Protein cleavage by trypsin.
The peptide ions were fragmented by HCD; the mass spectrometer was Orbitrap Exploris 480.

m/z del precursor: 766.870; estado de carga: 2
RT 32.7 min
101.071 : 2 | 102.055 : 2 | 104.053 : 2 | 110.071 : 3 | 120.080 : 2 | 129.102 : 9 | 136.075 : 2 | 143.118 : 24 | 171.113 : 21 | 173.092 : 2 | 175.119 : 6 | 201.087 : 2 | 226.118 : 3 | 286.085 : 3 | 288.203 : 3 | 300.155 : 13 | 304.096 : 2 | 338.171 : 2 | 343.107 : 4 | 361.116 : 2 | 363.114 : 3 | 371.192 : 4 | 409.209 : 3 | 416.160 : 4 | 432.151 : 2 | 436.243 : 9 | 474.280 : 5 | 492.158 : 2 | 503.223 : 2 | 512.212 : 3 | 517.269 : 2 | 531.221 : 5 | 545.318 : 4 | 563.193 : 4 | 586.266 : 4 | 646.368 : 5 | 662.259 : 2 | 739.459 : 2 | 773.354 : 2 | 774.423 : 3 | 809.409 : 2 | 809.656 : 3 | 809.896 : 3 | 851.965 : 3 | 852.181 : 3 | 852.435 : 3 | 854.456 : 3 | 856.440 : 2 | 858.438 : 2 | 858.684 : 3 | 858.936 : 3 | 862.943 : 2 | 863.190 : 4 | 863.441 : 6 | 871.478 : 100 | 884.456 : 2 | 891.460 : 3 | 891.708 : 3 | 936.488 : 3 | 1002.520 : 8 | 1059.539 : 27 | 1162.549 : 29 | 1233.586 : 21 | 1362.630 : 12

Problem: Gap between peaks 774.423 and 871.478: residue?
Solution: The difference is 97.055, which corresponds to proline (P), residue mass 97.053.

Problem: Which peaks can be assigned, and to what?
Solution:
- y7, 871.478
- y10, 1162.549
- y9, 1059.539
- a2, 143.118
- y11, 1233.586
- b2, 171.113
- b3, 300.155
- y12, 1362.630
- y7^2+, 436.243
- y8, 1002.520
- y1, 175.119
- b6, 531.221
- y5, 646.368
- y3, 474.280
- b4, 371.192
- y4, 545.318
- y2, 288.203
- y7-NH3, 854.456
- int PQ, 226.118
- y6, 774.423
- int ACGM, 363.114
- int EAC-H2O, 286.085
- imm(E), 102.055
- b7, 662.259
- int EAC, 304.096
- int EA, 201.087
- imm(Q), 101.071
- imm(M), 104.053
- int EACG, 361.116
- int TA, 173.092

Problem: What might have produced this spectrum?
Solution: AVEACGMPQTAWLR 99%

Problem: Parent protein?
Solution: 4-alpha-glucanotransferase (Amuc_1621, B2ULZ7), residues 559 to 572.